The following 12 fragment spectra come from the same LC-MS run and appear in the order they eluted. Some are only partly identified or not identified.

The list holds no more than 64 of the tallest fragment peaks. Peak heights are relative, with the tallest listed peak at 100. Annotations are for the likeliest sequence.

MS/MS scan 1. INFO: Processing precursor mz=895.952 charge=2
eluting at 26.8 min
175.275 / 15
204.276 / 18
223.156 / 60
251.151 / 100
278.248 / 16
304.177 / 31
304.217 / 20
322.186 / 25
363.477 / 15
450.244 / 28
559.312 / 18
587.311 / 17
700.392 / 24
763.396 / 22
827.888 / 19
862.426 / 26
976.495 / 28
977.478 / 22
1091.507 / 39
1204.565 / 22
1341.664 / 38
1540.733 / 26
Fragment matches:
y7 862.426
y8 977.478
y9 1091.507
y11 1341.664
y13 1540.733
b2 251.151
b3 322.186
b4 450.244
b5 587.311
b6 700.392
b3-H2O 304.177
a2 223.156
a5 559.312
Peptide: HLAQHLNN[+0.9840]DRNPLFT
Match probability: 45%
Runners-up: HLAQHLN[+0.9840]NDRNPLFT 40%; HLAQHLNNDRN[+0.9840]PLFT 10%

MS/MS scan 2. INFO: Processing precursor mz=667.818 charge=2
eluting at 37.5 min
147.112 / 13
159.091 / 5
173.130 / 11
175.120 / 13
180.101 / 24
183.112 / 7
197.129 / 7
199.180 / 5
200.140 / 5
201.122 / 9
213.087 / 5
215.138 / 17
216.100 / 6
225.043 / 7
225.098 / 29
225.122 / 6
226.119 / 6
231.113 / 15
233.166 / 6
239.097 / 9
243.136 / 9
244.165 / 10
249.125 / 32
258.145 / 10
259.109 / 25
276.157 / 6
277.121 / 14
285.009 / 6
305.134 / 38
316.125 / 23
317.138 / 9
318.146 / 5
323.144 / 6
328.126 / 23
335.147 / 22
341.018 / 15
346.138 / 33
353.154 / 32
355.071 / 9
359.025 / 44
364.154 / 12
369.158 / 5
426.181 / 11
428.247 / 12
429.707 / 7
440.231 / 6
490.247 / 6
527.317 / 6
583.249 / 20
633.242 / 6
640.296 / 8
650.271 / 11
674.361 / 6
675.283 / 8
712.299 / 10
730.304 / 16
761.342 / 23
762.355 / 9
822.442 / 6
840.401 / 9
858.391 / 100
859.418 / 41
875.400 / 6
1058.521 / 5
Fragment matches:
y1 147.112
y2 276.157
y4 490.247
y6 761.342
y7 858.391
y7++ 429.707
y9 1058.521
b2 277.121
b3 364.154
y2-H2O 258.145
y7-H2O 840.401
b2-H2O 259.109
b3-H2O 346.138
a2 249.125
internal PPC[+71.0371] 369.158
internal PPC[+71.0371]VDE 712.299
Peptide: EFSLPPC[+71.0371]VDEK
Match probability: 70%
Runners-up: anything else 30%

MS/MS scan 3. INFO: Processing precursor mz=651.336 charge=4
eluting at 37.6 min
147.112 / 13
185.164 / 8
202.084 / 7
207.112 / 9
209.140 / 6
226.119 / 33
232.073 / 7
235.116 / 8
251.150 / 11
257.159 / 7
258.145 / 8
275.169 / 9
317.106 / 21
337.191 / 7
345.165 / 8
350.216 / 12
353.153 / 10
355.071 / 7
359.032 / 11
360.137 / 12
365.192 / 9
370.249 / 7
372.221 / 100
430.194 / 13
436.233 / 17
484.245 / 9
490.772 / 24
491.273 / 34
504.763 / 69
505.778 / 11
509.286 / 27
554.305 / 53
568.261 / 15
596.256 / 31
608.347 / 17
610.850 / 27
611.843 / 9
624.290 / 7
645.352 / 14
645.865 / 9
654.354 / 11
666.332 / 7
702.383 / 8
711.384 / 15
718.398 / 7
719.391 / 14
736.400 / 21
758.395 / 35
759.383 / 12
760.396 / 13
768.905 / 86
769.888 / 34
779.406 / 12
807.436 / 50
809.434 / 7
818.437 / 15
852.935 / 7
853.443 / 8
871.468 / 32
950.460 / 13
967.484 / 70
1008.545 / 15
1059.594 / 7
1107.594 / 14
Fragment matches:
y1 147.112
y2 275.169
y3 372.221
y4 509.286
y5 608.347
y6 736.400
y7 807.436
y8 967.484
y8++ 484.245
b3 370.249
b6 758.395
b7 871.468
b7++ 436.233
b8 1008.545
b8++ 504.763
b9 1107.594
b9++ 554.305
b10++ 610.850
b11++ 654.354
b12++ 711.384
b13++ 768.905
b14++ 818.437
y2-H2O 257.159
y2-NH3 258.145
y4-H2O 491.273
y6-NH3 719.391
y8-NH3 950.460
b7-H2O 853.443
b11-H2O++ 645.352
b12-H2O++ 702.383
b13-NH3++ 760.396
b14-H2O++ 809.434
internal SN 202.084
internal PQ 226.119
internal C[+57.0215]A 232.073
internal LH 251.150
internal QVH 365.192
internal ISND 430.194
Peptide: KLQC[+71.0371]VDLHVISNDVC[+57.0215]AQVHPQK
Match probability: 70%
Runners-up: anything else 30%

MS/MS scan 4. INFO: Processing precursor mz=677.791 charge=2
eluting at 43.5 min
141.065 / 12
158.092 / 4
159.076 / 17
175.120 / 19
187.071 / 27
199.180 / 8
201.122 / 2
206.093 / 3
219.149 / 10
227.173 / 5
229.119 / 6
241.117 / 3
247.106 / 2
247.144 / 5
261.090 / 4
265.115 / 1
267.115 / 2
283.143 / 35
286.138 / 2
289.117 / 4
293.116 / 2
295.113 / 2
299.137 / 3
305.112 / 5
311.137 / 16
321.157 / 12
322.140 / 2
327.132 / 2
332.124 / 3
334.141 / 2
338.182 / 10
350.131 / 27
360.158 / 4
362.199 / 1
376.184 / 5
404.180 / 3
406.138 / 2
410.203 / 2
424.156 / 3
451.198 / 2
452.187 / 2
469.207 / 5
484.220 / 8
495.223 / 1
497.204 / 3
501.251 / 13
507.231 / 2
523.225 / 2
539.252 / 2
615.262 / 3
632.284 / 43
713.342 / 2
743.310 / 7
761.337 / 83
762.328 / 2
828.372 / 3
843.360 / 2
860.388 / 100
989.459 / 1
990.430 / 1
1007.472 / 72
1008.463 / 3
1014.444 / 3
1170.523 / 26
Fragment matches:
y1 175.120
y2 338.182
y3 501.251
b2 187.071
b3 350.131
b4 497.204
y1-NH3 158.092
y2-NH3 321.157
y3-NH3 484.220
b3-H2O 332.124
a2 159.076
a3 322.140
a4 469.207
internal EYFV 539.252
Peptide: GEYFVE[-18.0106]M[+15.9949]YYR
Match probability: 90%
Runners-up: nothing close
Modifications: dehydration on E6 and oxidation on M7
Molecular formula: C64H83N13O18S
Monoisotopic mass: 1353.5700 Da

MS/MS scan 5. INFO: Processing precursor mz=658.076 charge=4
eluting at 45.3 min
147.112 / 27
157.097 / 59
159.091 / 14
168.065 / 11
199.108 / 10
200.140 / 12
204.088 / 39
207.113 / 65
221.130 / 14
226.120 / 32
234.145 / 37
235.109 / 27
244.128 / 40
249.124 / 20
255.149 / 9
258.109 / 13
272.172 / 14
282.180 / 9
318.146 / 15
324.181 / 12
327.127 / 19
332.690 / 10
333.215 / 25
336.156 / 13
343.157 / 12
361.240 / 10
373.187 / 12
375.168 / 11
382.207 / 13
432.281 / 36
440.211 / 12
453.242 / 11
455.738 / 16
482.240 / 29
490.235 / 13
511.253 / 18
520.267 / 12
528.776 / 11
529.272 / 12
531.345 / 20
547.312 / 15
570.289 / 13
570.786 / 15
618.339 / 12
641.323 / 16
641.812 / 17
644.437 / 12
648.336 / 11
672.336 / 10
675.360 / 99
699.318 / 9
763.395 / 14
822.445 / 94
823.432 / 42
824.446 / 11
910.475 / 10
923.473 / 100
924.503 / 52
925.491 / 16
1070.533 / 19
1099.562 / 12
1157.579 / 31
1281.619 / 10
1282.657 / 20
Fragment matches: none
Peptide: no confident match

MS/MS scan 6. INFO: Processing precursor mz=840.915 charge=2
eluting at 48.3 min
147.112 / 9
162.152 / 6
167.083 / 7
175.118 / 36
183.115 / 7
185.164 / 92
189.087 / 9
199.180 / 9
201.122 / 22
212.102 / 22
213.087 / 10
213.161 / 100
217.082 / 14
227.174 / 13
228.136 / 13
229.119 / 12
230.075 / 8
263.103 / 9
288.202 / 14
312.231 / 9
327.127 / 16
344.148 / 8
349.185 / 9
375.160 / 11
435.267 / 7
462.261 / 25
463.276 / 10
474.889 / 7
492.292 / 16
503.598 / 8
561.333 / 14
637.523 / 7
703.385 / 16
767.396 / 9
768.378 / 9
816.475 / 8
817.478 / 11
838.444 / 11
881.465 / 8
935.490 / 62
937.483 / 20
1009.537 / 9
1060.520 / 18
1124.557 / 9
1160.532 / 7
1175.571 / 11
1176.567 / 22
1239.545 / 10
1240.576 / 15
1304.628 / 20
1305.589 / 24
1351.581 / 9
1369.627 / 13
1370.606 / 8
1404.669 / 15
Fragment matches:
y1 175.118
y2 288.202
y3 435.267
y4 492.292
y6 768.378
y7 881.465
y10 1240.576
y11 1369.627
b2 213.161
b3 312.231
y10-CH4SO 1176.567
y11-H2O 1351.581
y12-CH4SO 1404.669
a2 185.164
internal VED 344.148
Peptide: VLVEDDEIM[+15.9949]Q[+0.9840]GFIR
Match probability: 95%
Runners-up: nothing close
Modifications: oxidation on M9 and deamidation on Q10
Molecular formula: C73H117N17O26S
Monoisotopic mass: 1679.8076 Da

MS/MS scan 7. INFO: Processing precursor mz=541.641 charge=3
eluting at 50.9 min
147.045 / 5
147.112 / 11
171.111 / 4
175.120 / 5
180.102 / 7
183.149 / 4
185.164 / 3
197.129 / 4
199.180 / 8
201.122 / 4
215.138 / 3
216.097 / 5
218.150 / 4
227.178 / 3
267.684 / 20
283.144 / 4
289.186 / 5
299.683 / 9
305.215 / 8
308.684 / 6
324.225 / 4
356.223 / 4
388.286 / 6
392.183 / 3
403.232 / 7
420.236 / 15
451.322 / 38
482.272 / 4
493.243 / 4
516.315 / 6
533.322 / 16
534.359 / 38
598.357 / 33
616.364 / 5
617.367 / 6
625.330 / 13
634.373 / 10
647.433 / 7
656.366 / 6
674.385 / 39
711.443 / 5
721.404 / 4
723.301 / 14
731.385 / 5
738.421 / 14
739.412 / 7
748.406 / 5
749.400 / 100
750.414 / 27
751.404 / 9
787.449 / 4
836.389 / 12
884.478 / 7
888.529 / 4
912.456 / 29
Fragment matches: none
Peptide: unassigned

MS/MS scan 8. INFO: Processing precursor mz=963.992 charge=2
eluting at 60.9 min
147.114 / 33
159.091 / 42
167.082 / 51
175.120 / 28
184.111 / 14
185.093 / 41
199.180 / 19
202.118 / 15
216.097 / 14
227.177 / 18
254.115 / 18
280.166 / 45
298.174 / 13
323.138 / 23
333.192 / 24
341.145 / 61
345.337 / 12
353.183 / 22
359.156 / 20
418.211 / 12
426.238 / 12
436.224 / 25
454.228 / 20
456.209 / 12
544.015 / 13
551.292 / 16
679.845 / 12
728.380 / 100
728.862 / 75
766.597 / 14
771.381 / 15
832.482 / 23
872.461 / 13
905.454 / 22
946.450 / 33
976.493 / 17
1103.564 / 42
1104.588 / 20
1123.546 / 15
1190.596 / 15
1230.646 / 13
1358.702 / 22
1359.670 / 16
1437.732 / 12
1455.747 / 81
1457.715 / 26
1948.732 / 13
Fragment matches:
y1 147.114
y2 333.192
y4 551.292
y7 832.482
y9 1103.564
y10 1190.596
y12 1358.702
y12++ 679.845
y13 1455.747
y13++ 728.380
b4 359.156
y13-H2O 1437.732
b3-H2O 254.115
b4-H2O 341.145
b5-H2O 454.228
internal SP-H2O 167.082
internal SP 185.093
internal PSL-H2O 280.166
internal PSL 298.174
internal PPAS 353.183
immonium W 159.091
Peptide: SSPSLPPASPC[+71.0371]PALAFWK
Match probability: 70%
Runners-up: anything else 30%

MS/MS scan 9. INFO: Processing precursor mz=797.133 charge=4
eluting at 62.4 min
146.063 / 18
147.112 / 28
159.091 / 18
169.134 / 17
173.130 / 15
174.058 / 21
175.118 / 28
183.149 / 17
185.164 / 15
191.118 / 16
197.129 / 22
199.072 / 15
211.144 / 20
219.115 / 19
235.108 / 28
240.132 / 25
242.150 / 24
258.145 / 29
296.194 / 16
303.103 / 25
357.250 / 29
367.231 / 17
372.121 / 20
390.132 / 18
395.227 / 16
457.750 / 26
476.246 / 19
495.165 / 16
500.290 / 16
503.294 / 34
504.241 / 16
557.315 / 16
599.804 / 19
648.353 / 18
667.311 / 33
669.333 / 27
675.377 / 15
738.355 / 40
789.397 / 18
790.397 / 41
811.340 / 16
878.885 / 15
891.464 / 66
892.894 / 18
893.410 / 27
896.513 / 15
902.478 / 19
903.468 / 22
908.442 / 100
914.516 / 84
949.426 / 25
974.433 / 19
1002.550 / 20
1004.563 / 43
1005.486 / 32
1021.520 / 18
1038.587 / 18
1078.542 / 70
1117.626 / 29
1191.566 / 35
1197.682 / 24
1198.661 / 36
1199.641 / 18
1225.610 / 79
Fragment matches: none
Peptide: unknown

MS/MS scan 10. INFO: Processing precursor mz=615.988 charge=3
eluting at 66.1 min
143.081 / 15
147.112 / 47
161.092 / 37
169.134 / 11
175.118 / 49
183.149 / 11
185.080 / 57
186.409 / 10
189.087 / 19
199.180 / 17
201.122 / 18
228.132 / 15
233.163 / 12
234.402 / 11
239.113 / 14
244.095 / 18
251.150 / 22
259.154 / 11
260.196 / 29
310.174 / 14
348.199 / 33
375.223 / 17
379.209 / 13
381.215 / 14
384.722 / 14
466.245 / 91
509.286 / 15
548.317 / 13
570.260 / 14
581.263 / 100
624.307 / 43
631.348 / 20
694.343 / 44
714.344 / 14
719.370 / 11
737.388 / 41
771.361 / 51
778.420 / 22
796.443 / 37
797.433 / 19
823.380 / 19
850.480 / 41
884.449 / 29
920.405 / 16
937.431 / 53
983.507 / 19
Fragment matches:
y1 175.118
y3 379.209
y4 466.245
y5 581.263
y6 694.343
y7 823.380
y8 937.431
b3 348.199
b5 548.317
b7 796.443
y8-NH3 920.405
b6-H2O 631.348
b7-H2O 778.420
a2 183.149
internal ST-CO 161.092
internal ST 189.087
internal IS 201.122
internal IN 228.132
internal LH 251.150
Peptide: PLHISTFINELDSGFR
Match probability: 99%
Runners-up: nothing close
Modifications: none
Molecular formula: C84H128N22O25
Monoisotopic mass: 1844.9421 Da

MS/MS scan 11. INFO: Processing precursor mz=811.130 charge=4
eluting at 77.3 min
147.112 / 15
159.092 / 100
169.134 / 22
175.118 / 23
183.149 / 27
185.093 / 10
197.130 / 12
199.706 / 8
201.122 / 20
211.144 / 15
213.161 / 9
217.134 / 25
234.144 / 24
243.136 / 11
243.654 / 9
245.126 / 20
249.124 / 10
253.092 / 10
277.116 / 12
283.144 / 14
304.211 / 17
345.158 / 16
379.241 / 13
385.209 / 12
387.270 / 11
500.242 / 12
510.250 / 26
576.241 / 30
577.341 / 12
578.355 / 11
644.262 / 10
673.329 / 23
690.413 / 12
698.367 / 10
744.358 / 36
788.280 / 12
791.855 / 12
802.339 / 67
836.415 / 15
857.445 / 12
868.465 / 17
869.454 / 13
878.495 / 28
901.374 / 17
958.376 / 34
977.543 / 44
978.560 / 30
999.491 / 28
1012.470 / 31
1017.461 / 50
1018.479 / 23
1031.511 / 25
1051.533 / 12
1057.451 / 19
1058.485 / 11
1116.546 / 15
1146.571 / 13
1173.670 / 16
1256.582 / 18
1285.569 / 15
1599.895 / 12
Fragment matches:
y1 147.112
y2 234.144
y4 510.250
y5 673.329
y6 744.358
y7 857.445
y8 1017.461
y9 1116.546
b3 379.241
b8 836.415
b9 999.491
b9++ 500.242
b10 1146.571
b14++ 791.855
y10-NH3 1285.569
internal C[+57.0215]LA 345.158
immonium W 159.092
Peptide: KLHDGGLDYFEGYSLENWVC[+57.0215]LAYFESK picked at isotope +1
Match probability: 90%
Runners-up: KLHDGGLDYFEGYSLEN[+0.9840]WVC[+57.0215]LAYFESK 10%
Modifications: carbamidomethylation on C20
Molecular formula: C150H210N34O45S
Monoisotopic mass: 3239.4910 Da

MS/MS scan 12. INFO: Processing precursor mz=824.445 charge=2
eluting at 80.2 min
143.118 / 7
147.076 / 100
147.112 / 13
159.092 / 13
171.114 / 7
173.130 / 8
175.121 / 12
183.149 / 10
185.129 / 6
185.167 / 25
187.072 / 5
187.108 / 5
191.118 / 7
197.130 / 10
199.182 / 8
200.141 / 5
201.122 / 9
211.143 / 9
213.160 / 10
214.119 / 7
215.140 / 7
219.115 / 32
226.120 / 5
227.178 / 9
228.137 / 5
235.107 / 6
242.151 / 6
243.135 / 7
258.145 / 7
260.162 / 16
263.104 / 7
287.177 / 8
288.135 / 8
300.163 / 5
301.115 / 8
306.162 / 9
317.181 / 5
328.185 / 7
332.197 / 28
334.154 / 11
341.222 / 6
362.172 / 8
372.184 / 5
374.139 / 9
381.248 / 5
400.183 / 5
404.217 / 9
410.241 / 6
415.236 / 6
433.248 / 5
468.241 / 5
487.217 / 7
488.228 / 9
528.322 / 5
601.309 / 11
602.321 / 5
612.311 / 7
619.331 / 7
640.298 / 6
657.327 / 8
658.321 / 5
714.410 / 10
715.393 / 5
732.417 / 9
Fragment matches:
y1 147.076
y2 260.162
y3 317.181
y4 404.217
b2 219.115
b3 332.197
b6 732.417
y2-H2O 242.151
y2-NH3 243.135
b5-H2O 528.322
b6-H2O 714.410
a2 191.118
internal SGL 258.145
internal GEN 301.115
internal GENV 400.183
immonium W 159.092
Peptide: FALITWIGENVSGLQ
Match probability: 98%
Runners-up: nothing close
Modifications: none
Molecular formula: C77H118N18O22
Monoisotopic mass: 1646.8668 Da

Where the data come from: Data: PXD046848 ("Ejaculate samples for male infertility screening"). Taxon: Homo sapiens. The sample: material: spermatozoa; clinical group: healthy normozoospermic fertile. Digestion protease: trypsin. The instrument in this experiment was Q Exactive HF.